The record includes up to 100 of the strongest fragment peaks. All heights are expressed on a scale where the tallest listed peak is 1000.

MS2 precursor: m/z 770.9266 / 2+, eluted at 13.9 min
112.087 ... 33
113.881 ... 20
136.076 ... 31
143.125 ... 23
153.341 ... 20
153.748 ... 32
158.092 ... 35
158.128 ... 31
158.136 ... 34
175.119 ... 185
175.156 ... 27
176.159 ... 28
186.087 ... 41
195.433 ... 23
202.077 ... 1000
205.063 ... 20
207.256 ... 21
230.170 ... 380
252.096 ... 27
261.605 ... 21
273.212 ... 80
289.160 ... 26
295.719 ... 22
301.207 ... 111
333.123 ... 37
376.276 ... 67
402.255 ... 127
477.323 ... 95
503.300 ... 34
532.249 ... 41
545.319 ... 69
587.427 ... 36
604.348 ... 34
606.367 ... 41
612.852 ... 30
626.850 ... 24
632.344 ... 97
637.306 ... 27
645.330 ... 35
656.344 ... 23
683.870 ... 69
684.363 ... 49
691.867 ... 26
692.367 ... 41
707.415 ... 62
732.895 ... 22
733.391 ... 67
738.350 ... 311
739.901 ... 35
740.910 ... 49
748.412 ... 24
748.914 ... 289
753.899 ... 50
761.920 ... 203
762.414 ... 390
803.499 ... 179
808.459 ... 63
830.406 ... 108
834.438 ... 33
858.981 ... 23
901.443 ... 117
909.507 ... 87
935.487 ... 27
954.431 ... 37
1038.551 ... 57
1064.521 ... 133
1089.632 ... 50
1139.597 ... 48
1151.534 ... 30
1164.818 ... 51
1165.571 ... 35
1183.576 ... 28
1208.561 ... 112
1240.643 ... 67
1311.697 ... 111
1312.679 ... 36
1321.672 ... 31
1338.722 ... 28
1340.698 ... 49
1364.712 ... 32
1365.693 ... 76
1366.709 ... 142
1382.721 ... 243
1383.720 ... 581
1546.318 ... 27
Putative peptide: [TMT6plex]-ATTETTTETK[TMT6plex] (0.99)
PTMs: a TMT 6/10/11-plex tag on the N-terminus and a TMT 6/10/11-plex tag on K10; Elemental formula: C59[13C]8H115N13[15N]2O25; Precursor error: -0.7 ppm; Explained intensity: 32%; Bond coverage: 9 of 9; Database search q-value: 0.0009; Residues the ladder does not order: none
What each peak is:
- tag ion, 230.170
- a1+, 273.212
- b1+, 301.207
- y1+, 376.276
- b2+, 402.255
- y2+, 477.323
- b3+, 503.300
- a4+, 604.348
- y3+, 606.367
- b4+, 632.344
- y4+, 707.415
- b5+, 733.391
- precursor-H2O++, 761.920
- precursor-NH3++, 762.414
- y5+, 808.459
- b6+, 834.438
- y6+, 909.507
- b7+, 935.487
- y7+, 1038.551
- b8+, 1064.521
- y8+, 1139.597
- b9+, 1165.571
- y9+, 1240.643

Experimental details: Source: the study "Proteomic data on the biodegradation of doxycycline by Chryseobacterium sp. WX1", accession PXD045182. Sample origin: Chryseobacterium sp. P567. The sample: strain: WX1; material: cells; time: 24 h; medium: doxycycline degradation medium. The digestion used trypsin. The mass spectrometer used was Orbitrap Exploris 480, with HCD as the fragmentation method.